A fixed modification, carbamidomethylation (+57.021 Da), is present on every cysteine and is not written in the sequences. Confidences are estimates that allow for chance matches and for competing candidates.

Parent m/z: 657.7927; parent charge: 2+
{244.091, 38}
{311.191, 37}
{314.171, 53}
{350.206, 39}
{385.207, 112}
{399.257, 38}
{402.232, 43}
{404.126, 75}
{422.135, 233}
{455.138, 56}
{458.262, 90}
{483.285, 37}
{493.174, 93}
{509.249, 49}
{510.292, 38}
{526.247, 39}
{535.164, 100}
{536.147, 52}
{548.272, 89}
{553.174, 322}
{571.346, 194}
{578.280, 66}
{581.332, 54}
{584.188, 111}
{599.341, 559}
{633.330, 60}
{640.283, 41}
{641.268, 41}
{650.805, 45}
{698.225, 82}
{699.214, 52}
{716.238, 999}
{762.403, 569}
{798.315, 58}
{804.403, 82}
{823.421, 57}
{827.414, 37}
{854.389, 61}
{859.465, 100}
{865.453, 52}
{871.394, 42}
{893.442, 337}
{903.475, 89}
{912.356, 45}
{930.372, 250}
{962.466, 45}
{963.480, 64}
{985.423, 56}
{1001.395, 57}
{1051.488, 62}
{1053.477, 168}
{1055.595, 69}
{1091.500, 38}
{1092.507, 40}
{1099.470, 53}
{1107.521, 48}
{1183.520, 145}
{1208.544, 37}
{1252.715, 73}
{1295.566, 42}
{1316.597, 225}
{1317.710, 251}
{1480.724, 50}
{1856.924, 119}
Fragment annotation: 422.135: y3, 553.174: y4, 716.238: y5, 930.372: y6, 1001.395: y7, 314.171: b3, 385.207: b4, 599.341: b5, 762.403: b6, 893.442: b7, 1053.477: b8, 244.091: y2-H2O, 404.126: y3-H2O, 535.164: y4-H2O, 536.147: y4-NH3, 698.225: y5-H2O, 699.214: y5-NH3, 912.356: y6-H2O, 581.332: b5-H2O, 571.346: a5, 865.453: a7, 455.138: int YMC, 584.188: int YMCE
Suggested sequence: AELAK[hydroxyisobutyryl]YMCEN
Estimated probability: 0.90
Mods: hydroxyisobutyrylation on K5 | Source protein: Albumin (Alb, P07724) | Residues: 282-291 | Taxon: Mus musculus | Observed mass: 1313.571 Da | Specificity: one end was not made by the enzyme

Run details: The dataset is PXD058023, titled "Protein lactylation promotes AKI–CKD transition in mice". Taxonomy: Mus musculus. Experimental condition: material: kidney. Proteins were digested with trypsin. Spectra from timsTOF Pro. Multiply charged fragments may be listed at their singly charged m/z, since the data were charge-deconvoluted.